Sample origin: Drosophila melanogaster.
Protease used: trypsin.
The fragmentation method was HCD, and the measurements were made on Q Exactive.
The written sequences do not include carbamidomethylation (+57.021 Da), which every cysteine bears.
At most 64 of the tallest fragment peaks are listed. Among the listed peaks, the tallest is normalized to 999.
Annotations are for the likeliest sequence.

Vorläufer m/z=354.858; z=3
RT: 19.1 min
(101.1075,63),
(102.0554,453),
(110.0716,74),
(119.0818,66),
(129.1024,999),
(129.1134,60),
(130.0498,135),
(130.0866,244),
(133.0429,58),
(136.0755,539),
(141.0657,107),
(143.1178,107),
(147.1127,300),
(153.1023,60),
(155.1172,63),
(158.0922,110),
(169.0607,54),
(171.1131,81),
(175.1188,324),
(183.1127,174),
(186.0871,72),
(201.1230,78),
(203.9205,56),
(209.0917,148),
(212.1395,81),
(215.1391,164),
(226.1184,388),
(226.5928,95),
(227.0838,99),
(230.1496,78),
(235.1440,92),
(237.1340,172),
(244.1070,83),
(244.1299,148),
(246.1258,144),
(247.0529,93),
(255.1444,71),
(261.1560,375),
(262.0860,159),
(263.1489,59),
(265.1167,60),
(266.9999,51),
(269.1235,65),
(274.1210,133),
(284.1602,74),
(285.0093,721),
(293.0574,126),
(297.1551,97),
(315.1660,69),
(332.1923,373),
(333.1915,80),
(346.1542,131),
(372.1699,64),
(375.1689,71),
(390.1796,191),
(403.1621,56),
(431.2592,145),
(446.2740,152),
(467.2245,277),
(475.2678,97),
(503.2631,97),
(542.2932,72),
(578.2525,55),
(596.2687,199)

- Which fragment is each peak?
  101.1075 a1 | 102.0554 E immonium | 129.1024 y1-H2O | 130.0866 y1-NH3 | 133.0429 C(cam) immonium | 147.1127 y1 | 212.1395 b2-H2O | 230.1496 b2 | 244.1299 y2-NH3 | 261.1560 y2 | 315.1660 y3-NH3 | 332.1923 y3 | 372.1699 b3-H2O | 375.1689 internal TCL | 390.1796 b3 | 403.1621 internal CLE | 431.2592 y4 | 475.2678 a4 | 503.2631 b4 | 542.2932 y5-H2O

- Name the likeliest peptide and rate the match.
  KTCLEVANK
Confidence: 99%

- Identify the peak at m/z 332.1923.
  m/z 332.1923 is y3: the last 3 residues (ANK), charge 1+.

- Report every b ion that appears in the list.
  b2, b3 and b4.

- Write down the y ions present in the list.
  y1, y2, y3 and y4.